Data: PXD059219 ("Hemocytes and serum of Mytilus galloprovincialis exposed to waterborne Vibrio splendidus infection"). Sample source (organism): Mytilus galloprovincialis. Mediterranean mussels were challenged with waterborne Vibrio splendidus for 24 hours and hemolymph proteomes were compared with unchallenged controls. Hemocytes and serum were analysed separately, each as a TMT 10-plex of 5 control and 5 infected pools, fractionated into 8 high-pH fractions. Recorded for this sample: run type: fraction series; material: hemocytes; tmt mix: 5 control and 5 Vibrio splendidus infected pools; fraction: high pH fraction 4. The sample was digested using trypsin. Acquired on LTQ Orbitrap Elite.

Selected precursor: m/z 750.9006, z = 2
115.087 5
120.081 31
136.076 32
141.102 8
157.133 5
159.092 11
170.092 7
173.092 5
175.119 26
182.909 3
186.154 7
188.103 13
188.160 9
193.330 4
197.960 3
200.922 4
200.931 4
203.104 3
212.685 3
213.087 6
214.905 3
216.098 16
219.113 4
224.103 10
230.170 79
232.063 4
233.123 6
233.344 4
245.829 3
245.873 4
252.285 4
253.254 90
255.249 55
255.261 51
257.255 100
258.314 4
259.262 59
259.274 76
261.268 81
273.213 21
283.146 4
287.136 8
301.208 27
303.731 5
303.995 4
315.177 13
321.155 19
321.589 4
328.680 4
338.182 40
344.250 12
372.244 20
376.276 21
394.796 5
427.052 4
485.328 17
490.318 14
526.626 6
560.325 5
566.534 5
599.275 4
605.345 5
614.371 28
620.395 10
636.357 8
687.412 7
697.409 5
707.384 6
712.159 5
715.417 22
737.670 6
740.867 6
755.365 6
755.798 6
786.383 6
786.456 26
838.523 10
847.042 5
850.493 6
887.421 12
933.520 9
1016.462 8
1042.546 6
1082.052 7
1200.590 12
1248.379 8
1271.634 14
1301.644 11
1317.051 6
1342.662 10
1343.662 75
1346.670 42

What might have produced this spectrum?
(+229.16)-AAIETAFTEYR
Assignment confidence: confident
Also possible: n/a

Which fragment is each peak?
175.119: y_1
338.182: y_2
786.383: y_6
887.421: y_7
1016.462: y_8
1200.590: y_10
301.208: b_1
372.244: b_2
485.328: b_3
614.371: b_4
715.417: b_5
786.456: b_6
933.520: b_7
321.155: y_2-NH3
697.409: b_5-H2O
273.213: a_1
344.250: a_2
120.081: imm(F)
136.076: imm(Y)
230.170: intact tag

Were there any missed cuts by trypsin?
The peptide contains none.

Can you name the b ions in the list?
b1, b2, b3, b4, b5, b6 and b7.